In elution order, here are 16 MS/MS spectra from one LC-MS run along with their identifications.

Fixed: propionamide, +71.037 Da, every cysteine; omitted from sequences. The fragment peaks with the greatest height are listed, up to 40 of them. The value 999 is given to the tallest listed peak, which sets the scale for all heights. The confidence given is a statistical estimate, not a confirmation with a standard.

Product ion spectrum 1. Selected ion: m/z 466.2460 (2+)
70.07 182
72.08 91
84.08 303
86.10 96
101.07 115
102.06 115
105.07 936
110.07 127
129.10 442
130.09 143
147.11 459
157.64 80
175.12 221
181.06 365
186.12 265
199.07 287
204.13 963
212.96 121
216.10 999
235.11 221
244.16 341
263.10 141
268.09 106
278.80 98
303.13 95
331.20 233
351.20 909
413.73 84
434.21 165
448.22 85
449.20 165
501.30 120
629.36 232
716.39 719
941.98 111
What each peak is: y1 = 147.11 | y2 = 244.16 | y3 = 331.20 | y5 = 501.30 | y7 = 629.36 | y8 = 716.39 | b2 = 216.10 | b3 = 303.13 | y1-H2O = 129.10 | y1-NH3 = 130.09 | y9-H2O++ = 413.73 | b2-NH3 = 199.07 | immonium P = 70.07 | immonium V = 72.08 | immonium K-NH3 = 84.08 | immonium Q = 101.07
Candidates:
  SQSGAAVSPK - secure, 99%
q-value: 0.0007
Observed mass: 930.477 Da
Order not fixed by the main ion series: S1-Q2, G4-A5, A6-V7

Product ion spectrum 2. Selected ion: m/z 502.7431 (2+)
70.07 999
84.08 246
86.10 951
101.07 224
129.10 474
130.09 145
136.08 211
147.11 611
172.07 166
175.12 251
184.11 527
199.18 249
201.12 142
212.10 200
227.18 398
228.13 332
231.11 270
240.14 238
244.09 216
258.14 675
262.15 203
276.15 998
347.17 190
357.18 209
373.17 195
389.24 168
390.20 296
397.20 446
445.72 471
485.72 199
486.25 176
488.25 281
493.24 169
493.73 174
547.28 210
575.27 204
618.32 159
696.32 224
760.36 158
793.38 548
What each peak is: y1 = 147.11 | y7 = 696.32 | y8 = 793.38 | y8++ = 397.20 | y9++ = 445.72 | b2 = 212.10 | y1-H2O = 129.10 | y1-NH3 = 130.09 | a2 = 184.11 | precursor-H2O++ = 493.73 | immonium P = 70.07 | immonium K-NH3 = 84.08 | immonium Y = 136.08
Candidates:
  NPPGASGYNK - probable, 90%
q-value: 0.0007
Observed mass: 1003.472 Da
Order not fixed by the main ion series: G4-N9

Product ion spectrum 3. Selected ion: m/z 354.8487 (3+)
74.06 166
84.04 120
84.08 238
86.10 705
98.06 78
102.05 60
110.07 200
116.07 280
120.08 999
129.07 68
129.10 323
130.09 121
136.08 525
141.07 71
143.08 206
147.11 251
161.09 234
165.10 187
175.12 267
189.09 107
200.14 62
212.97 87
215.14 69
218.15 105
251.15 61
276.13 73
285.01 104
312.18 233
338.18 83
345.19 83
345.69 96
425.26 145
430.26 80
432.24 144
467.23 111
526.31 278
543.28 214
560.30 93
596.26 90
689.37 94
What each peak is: y1 = 175.12 | y2 = 312.18 | y3 = 425.26 | y4 = 526.31 | y5 = 689.37 | y5++ = 345.19 | b2 = 189.09 | a2 = 161.09 | immonium T = 74.06 | immonium L/I = 86.10 | immonium H = 110.07 | immonium Y = 136.08
Candidates:
  STGGAYTIHR - secure, 99%
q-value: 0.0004
Observed mass: 1061.524 Da
Order not fixed by the main ion series: S1-T2, G3-A5

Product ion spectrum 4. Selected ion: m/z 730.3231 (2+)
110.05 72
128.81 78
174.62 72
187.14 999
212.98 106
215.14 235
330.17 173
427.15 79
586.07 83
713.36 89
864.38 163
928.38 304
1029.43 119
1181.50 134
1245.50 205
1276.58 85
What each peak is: y8 = 928.38 | y9 = 1029.43 | y11 = 1245.50 | b2 = 215.14 | b3 = 330.17 | y8-CH4SO = 864.38 | y11-CH4SO = 1181.50 | a2 = 187.14
Candidates:
  TLDTTGCM(ox)SSQTK - probable, 90%
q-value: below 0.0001
Observed mass: 1458.632 Da
Order not fixed by the main ion series: T1-L2, G6-K13

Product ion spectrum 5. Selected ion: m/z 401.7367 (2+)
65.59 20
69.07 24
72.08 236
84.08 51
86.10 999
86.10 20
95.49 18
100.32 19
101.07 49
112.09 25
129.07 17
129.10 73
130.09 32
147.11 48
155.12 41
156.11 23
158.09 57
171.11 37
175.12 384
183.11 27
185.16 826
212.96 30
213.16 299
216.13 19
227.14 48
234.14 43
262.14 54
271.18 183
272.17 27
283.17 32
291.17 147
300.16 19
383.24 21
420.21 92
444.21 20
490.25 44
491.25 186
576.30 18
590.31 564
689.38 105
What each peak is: y1 = 147.11 | y2 = 234.14 | y3 = 291.17 | y4 = 420.21 | y5 = 491.25 | y6 = 590.31 | y7 = 689.38 | b2 = 213.16 | y1-H2O = 129.10 | y1-NH3 = 130.09 | y2-H2O = 216.13 | a2 = 185.16 | VA internal = 171.11 | VAE internal = 300.16 | immonium V = 72.08 | immonium K-NH3 = 84.08 | immonium L/I = 86.10
Candidates:
  IVVAEGSK - secure, 99%
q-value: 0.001
Observed mass: 801.459 Da
Order not fixed by the main ion series: none

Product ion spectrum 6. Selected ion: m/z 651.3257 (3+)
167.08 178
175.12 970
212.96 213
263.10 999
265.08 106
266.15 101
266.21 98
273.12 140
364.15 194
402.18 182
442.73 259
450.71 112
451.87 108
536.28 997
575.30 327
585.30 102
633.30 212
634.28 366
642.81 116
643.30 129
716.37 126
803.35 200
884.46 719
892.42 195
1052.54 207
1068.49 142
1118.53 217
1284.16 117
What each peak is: y1 = 175.12 | y6 = 716.37 | y8 = 884.46 | y8++ = 442.73 | y10 = 1052.54 | y11++ = 575.30 | b7 = 803.35 | b7++ = 402.18 | b8++ = 450.71 | b10 = 1068.49 | PPA internal = 266.15
Candidates:
  IDKSPDM(ox)PPAPAQQSTPR - probable, 90%
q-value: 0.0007
Observed mass: 1950.955 Da
Order not fixed by the main ion series: I1-M7, P9-A10, P11-A12, Q13-P17

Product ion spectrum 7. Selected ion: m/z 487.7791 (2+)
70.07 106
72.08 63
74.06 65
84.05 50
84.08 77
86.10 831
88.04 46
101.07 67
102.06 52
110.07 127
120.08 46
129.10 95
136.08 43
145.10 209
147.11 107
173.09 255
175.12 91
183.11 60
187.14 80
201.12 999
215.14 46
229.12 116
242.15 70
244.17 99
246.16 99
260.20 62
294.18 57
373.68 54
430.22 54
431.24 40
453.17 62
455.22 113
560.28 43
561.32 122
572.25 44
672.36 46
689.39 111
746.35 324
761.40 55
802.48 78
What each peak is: y1 = 147.11 | y2 = 260.20 | y5 = 561.32 | y6 = 689.39 | b2 = 173.09 | y1-H2O = 129.10 | y6-NH3 = 672.36 | a1 = 74.06 | a2 = 145.10 | immonium E-H2O = 84.05 | immonium K-NH3 = 84.08 | immonium L/I = 86.10 | immonium Q = 101.07 | immonium E = 102.06
Candidates:
  TAIQATEIK - secure, 99%
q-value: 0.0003
Observed mass: 973.544 Da
Order not fixed by the main ion series: T1-A2, A5-E7

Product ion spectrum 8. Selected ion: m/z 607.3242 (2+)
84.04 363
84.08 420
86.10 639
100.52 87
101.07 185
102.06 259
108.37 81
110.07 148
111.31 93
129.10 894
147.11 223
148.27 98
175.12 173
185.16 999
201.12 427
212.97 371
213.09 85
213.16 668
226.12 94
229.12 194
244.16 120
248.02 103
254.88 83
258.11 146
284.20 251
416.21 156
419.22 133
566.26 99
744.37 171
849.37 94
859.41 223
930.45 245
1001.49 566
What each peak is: y1 = 147.11 | y2 = 244.16 | y8 = 859.41 | y9 = 930.45 | y10 = 1001.49 | b2 = 213.16 | b3 = 284.20 | y1-H2O = 129.10 | a2 = 185.16 | EQ internal = 258.11 | immonium E-H2O = 84.04 | immonium K-NH3 = 84.08 | immonium L/I = 86.10 | immonium Q = 101.07 | immonium E = 102.06
Candidates:
  VLAADAAEQTPK - secure, 99%
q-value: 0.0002
Observed mass: 1212.634 Da
Order not fixed by the main ion series: V1-L2, D5-T10

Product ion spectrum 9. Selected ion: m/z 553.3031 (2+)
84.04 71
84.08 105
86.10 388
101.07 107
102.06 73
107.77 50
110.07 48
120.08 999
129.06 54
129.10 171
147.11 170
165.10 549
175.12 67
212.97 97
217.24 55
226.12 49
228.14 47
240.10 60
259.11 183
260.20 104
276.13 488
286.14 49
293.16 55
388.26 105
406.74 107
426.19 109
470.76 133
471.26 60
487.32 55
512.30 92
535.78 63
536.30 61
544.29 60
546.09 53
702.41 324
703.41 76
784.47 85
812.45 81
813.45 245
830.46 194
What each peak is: y1 = 147.11 | y2 = 260.20 | y3 = 388.26 | y4 = 487.32 | y7 = 702.41 | y8 = 830.46 | b2 = 276.13 | y1-H2O = 129.10 | y8-H2O = 812.45 | y8-NH3 = 813.45 | y8-H2O++ = 406.74 | y9-H2O++ = 470.76 | y9-NH3++ = 471.26 | b2-NH3 = 259.11 | precursor-H2O++ = 544.29 | VQ internal = 228.14 | immonium Q-NH3 = 84.04 | immonium K-NH3 = 84.08 | immonium L/I = 86.10 | immonium Q = 101.07 | immonium F = 120.08
Candidates:
  FQQGSAVQLK - secure, 99%
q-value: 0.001
Observed mass: 1104.592 Da
Order not fixed by the main ion series: F1-Q2, G4-A6

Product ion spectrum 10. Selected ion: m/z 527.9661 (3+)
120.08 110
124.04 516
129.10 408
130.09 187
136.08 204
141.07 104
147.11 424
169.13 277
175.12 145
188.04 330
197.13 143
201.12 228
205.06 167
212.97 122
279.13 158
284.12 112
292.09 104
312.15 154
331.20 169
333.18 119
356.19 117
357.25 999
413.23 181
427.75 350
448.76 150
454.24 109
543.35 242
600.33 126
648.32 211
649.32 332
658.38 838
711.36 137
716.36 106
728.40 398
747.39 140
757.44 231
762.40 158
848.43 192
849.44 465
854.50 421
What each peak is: y1 = 147.11 | y3 = 357.25 | y5 = 543.35 | y6 = 658.38 | y7 = 757.44 | y8 = 854.50 | y8++ = 427.75 | b2++ = 129.10 | b6 = 728.40 | b7++ = 413.23 | y1-NH3 = 130.09 | b6-NH3 = 711.36 | b6-NH3++ = 356.19 | b8-NH3++ = 454.24 | PV-CO internal = 169.13 | PV internal = 197.13 | PVD internal = 312.15
Candidates:
  KKDLDQPVDSVPLK - secure, 99%
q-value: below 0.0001
Observed mass: 1580.876 Da
Order not fixed by the main ion series: D3-Q6, S10-V11, P12-L13

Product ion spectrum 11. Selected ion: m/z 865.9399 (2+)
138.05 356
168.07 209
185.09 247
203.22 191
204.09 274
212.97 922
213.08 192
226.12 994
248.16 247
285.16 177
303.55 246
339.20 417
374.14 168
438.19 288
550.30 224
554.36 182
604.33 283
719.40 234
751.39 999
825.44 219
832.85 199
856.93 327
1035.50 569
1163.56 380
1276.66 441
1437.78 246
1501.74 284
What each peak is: y2 = 248.16 | y5 = 604.33 | y9 = 1035.50 | y10 = 1163.56 | y11 = 1276.66 | y13 = 1501.74 | y13++ = 751.39 | b2-NH3 = 213.08 | b4-NH3 = 438.19 | b5-H2O = 550.30 | precursor-H2O++ = 856.93 | PQ internal = 226.12 | PQI internal = 339.20
Candidates:
  QTPQIQGNM(ox)INLETK - probable, 90%
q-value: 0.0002
Observed mass: 1729.865 Da
Order not fixed by the main ion series: Q1-T2, P3-Q4, G7-I10, N11-E13, T14-K15

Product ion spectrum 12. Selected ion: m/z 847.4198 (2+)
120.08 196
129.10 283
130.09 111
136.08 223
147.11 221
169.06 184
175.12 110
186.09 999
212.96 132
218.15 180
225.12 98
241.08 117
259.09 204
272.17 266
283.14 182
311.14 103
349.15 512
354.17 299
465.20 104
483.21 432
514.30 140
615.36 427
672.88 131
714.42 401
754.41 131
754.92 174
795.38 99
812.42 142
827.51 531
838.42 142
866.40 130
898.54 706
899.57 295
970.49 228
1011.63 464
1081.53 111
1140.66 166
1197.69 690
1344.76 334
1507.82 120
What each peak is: y1 = 147.11 | y2 = 218.15 | y7 = 812.42 | y9 = 970.49 | b2 = 225.12 | b3 = 354.17 | b4 = 483.21 | b7 = 795.38 | y1-H2O = 129.10 | y1-NH3 = 130.09 | y10-NH3 = 1081.53 | b4-H2O = 465.20 | precursor-H2O++ = 838.42
Candidates:
  (pyro)-QLEELQASHTDLQAK - secure, 99%
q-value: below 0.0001
Observed mass: 1692.825 Da
Order not fixed by the main ion series: Q1-L2, L5-Q6, H9-Q13

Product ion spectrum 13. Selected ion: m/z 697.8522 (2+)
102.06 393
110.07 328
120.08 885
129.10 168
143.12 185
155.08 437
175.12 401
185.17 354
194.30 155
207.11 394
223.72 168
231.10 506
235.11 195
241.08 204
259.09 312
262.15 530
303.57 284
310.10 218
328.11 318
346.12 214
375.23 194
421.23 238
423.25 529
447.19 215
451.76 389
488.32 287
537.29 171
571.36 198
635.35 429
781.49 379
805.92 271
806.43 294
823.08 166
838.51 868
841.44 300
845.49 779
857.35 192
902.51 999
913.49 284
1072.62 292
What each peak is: y1 = 175.12 | y2 = 262.15 | y3 = 375.23 | y4 = 488.32 | y5 = 635.35 | y7 = 845.49 | y7++ = 423.25 | y8 = 902.51 | y8++ = 451.76 | b2 = 259.09 | b3 = 346.12 | y5-CH4SO = 571.36 | y7-CH4SO = 781.49 | y8-CH4SO = 838.51 | y10-CH4SO = 1072.62 | b2-H2O = 241.08 | b3-H2O = 328.11 | a1 = 102.06 | a2 = 231.10 | GP internal = 155.08 | SF-CO internal = 207.11 | SF internal = 235.11 | immonium F = 120.08
Candidates:
  EESFGPIM(ox)IISR - secure, 99%
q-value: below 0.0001
Observed mass: 1393.690 Da
Order not fixed by the main ion series: P6-I7

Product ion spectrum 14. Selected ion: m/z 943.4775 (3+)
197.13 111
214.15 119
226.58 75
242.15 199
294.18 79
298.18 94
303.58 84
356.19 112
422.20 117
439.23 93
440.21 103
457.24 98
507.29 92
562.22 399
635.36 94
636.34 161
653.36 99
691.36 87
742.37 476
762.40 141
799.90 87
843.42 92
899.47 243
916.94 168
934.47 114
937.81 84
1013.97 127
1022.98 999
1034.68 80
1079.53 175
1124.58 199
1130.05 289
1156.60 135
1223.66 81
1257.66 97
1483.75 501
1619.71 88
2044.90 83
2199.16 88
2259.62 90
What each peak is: y7 = 691.36 | y8 = 762.40 | y9 = 899.47 | y12 = 1156.60 | y13 = 1257.66 | y15 = 1483.75 | y15++ = 742.37 | y16++ = 799.90 | y17++ = 843.42 | y18++ = 916.94 | y20++ = 1022.98 | y21++ = 1079.53 | y22++ = 1130.05 | b2 = 242.15 | b3 = 356.19 | b4 = 457.24 | y20-H2O++ = 1013.97 | b4-H2O = 439.23 | b4-NH3 = 440.21 | b6-H2O = 653.36 | a2 = 214.15 | precursor-NH3+++ = 937.81
Candidates:
  QLNTITLPDFSDPETGSIHATSVAASR - secure, 99%
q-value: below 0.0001
Observed mass: 2827.411 Da
Order not fixed by the main ion series: Q1-L2, P8-D9, P13-E14, G16-I18, T21-R27

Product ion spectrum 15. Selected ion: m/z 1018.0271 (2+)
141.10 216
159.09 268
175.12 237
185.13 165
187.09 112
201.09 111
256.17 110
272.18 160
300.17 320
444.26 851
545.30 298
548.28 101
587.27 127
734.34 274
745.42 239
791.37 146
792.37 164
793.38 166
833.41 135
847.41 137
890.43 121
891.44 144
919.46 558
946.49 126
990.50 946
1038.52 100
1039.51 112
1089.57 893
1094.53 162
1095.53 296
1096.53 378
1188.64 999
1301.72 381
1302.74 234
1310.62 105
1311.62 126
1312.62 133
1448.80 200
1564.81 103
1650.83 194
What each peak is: y1 = 175.12 | y4 = 444.26 | y5 = 545.30 | y7 = 745.42 | y8 = 919.46 | y9 = 990.50 | y10 = 1089.57 | y11 = 1188.64 | y12 = 1301.72 | y13 = 1448.80 | b2 = 185.13 | b3 = 256.17 | b6 = 587.27 | b7 = 734.34 | b8 = 847.41 | b9 = 946.49 | AE internal = 201.09
Candidates:
  LAAESDFIVVACSLTPATR - secure, 99%
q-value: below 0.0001
Observed mass: 2034.040 Da
Order not fixed by the main ion series: L1-A2, E4-D6, S13-L14, P16-T18

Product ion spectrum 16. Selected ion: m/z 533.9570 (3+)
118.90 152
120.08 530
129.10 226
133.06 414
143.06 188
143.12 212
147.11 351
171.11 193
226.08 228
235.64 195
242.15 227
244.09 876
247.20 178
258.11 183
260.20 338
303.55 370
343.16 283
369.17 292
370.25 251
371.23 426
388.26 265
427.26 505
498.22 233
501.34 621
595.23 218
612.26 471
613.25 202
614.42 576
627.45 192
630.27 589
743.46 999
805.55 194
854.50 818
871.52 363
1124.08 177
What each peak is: y1 = 147.11 | y2 = 260.20 | y3 = 388.26 | y4 = 501.34 | y5 = 614.42 | y6 = 743.46 | y7 = 871.52 | b2 = 244.09 | b3 = 343.16 | b6 = 630.27 | y1-H2O = 129.10 | y3-H2O = 370.25 | y3-NH3 = 371.23 | y7-NH3 = 854.50 | y7-H2O++ = 427.26 | b2-H2O = 226.08 | b6-H2O = 612.26 | b6-NH3 = 613.25 | AV-CO internal = 143.12 | AV internal = 171.11 | LQ internal = 242.15 | QE internal = 258.11
Candidates:
  DQVDTAVQELLQLK - secure, 99%
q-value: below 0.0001
Observed mass: 1598.849 Da
Order not fixed by the main ion series: D1-Q2, D4-A6

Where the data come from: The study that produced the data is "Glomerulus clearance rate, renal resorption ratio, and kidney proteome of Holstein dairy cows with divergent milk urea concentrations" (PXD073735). The material is from Bos taurus. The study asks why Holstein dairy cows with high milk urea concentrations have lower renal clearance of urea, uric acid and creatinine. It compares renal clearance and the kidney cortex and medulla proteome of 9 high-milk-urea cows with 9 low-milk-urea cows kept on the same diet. Recorded for this sample: strain: German Holstein; material: kidney cortex and medulla; medium: total mixed ration, 15% crude protein. Proteins were proteolysed with trypsin. Mass spectrometer used: Q Exactive HF.